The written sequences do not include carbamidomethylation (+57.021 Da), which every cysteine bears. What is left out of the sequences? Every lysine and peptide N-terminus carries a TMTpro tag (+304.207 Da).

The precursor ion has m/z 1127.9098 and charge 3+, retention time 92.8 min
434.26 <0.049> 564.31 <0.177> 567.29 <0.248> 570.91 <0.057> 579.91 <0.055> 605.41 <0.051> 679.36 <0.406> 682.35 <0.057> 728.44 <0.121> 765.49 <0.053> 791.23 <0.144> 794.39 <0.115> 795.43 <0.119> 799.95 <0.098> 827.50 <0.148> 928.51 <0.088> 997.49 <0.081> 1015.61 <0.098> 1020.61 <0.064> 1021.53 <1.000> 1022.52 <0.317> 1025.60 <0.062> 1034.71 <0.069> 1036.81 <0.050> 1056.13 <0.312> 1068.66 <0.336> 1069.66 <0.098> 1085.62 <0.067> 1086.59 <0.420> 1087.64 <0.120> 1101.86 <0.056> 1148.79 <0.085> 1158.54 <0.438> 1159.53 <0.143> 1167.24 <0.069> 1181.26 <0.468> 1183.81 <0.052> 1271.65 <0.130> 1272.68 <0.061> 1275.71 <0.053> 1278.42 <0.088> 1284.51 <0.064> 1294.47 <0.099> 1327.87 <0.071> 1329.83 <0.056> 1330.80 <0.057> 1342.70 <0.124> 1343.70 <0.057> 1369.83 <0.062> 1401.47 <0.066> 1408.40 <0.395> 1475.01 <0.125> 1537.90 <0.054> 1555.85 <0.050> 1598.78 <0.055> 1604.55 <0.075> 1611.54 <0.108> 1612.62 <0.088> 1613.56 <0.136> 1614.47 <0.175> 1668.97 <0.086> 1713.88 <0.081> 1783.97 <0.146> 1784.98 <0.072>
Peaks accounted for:
434.26  b1
564.31  b2-NH3
567.29  y5
579.91  y10++
682.35  y6
728.44  b3
795.43  y7
799.95  y14++
827.50  b4
928.51  b5
997.49  b6-H2O
1015.61  b6
1020.61  b15++
1021.53  y9
1022.52  y9 M+1
1056.13  b16++
1068.66  b7-H2O
1069.66  b7-H2O M+1
1086.59  b7
1087.64  b7 M+1
1148.79  y20++
1158.54  y10
1159.53  y10 M+1
1181.26  b18++
1271.65  y11
1272.68  y11 M+1
1278.42  y23++
1294.47  b20++
1327.87  y24++
1342.70  y12
1343.70  y12 M+1
1369.83  b9
1401.47  y25++
1408.40  b22++
1475.01  y26++
1537.90  b11-H2O
1555.85  b11
1598.78  y14
1604.55  b26++
1668.97  b12
1713.88  y15
1783.97  b13
1784.98  b13 M+1
Best hit: EFFVTSAPWSVIDQQAIHPELN(+0.98)GATYR (firm, 98%)
PTMs: deamidation on N22
Molecular formula: C149[13C]7H230N36[15N]2O46
Error: +2.2 ppm
Explained intensity: 78%
Bond coverage: 19 of 26
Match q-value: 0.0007
Source protein: C-terminal-binding protein 2 (CTBP2, P56545)
Protein positions: 360-386
Observed mass: 3380.708 Da
Order not shown by the fragments: P8-W9, S10-V11, P19-E20, G23-Y26

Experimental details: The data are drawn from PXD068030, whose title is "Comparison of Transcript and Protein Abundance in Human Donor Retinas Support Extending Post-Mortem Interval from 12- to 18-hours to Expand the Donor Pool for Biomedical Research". Taxonomy: Homo sapiens. Sample conditions: material: retina (macular punch inferior to fovea); mixed in multiplex: post-mortem interval 12 h and 18 h, 7 donors; fraction: high pH fraction 29% acetonitrile. Proteolysis was carried out with trypsin. MS instrument: Orbitrap Eclipse | fragmentation: CID. Expect fragment mass errors of up to 0.5 m/z.